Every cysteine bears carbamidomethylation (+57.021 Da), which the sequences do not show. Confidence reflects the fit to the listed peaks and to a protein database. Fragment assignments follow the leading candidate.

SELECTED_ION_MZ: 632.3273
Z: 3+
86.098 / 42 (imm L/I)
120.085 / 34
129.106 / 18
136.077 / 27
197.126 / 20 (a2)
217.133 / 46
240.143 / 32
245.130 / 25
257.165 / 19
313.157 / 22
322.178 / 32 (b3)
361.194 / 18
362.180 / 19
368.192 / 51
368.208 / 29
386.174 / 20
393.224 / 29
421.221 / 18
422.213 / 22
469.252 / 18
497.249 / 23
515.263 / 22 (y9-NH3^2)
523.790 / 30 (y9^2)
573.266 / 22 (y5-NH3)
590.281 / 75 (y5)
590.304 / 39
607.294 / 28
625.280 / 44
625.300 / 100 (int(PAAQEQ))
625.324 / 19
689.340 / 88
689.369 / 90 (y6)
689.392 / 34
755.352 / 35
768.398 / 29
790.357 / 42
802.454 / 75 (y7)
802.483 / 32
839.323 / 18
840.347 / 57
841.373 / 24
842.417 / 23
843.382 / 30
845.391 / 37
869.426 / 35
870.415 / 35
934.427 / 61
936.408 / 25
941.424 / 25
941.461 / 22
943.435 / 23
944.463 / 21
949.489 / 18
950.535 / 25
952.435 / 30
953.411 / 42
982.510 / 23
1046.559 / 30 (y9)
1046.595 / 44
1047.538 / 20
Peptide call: (pyro)-QIPAAQEQPFIVSNQNK (prob. 90%)
Modifications: cyclisation to pyroglutamate on the N-terminus
Elemental formula: C84H131N23O27
Precursor mass error: +0.8 ppm
Bonds covered: 5 of 16
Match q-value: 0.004
From protein: Integrin alpha-2 (ITGA2, P17301)

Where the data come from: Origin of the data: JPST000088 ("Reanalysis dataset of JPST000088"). The origin of the sample is Homo sapiens. Digested with trypsin. Instrument | TripleTOF 5600.